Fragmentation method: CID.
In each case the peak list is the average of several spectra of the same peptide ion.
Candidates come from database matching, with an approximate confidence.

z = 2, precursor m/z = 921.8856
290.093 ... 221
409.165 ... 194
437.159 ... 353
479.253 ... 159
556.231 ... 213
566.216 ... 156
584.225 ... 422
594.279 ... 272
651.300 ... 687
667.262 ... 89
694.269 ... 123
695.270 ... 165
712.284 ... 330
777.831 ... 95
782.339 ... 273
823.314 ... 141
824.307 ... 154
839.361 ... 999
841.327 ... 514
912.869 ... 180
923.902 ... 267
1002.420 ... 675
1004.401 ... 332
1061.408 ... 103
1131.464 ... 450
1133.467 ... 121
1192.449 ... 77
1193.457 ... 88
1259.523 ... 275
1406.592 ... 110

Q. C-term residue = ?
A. K, that is, lysine.

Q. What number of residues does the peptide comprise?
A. It has 16 residues.

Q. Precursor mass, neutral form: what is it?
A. That works out to 1841.757 Da: (m/z − 1.00728) × 2.

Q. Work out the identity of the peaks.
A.
290.093 b3+
409.165 a4+
437.159 b4+
479.253 y4+
556.231 a5+
566.216 b5-H2O+
584.225 b5+
594.279 y5+
651.300 y6+
694.269 b6-H2O+
695.270 b6-NH3+
712.284 b6+
782.339 y7+
823.314 b7-H2O+
824.307 b7-NH3+
839.361 y8+
841.327 b7+
912.869 parent-H2O++
1002.420 y9+
1004.401 b8+
1061.408 b9+
1131.464 y10+
1192.449 b10+
1193.457 b10+ iso1
1259.523 y11+
1406.592 y12+

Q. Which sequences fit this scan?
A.
- SSDFFQEYGMGN[Deamidated]GFQK 98%

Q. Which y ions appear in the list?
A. y4, y5, y6, y7, y8, y9, y10, y11 and y12.